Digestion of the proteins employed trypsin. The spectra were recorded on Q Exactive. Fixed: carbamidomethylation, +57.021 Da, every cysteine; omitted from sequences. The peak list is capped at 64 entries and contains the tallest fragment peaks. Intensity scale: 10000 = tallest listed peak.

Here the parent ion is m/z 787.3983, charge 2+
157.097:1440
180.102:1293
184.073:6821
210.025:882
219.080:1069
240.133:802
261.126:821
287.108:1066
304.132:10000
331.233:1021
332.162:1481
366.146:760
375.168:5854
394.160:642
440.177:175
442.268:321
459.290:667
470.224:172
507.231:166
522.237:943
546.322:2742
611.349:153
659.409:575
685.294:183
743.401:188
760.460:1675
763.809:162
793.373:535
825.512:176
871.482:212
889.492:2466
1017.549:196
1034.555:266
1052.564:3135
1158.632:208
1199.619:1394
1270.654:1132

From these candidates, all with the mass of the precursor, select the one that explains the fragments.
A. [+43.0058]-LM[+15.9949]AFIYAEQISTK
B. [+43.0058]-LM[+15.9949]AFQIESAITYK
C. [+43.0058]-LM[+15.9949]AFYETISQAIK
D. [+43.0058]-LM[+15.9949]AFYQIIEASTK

Best fit: C
The matched b and y ions number 7 for A, 7 for B, 14 for C and 9 for D.

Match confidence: fairly confident, 90%
Interpreted peaks: 331.233 y3 | 459.290 y4 | 546.322 y5 | 659.409 y6 | 760.460 y7 | 889.492 y8 | 1052.564 y9 | 1199.619 y10 | 1270.654 y11 | 157.097 b1 | 304.132 b2 | 375.168 b3 | 522.237 b4 | 685.294 b5 | 442.268 y4-NH3 | 871.482 y8-H2O | 1034.555 y9-H2O | 240.133 b2-CH4SO | 219.080 internal M[+15.9949]A | 366.146 internal M[+15.9949]AF | 394.160 internal YET | 440.177 internal FYE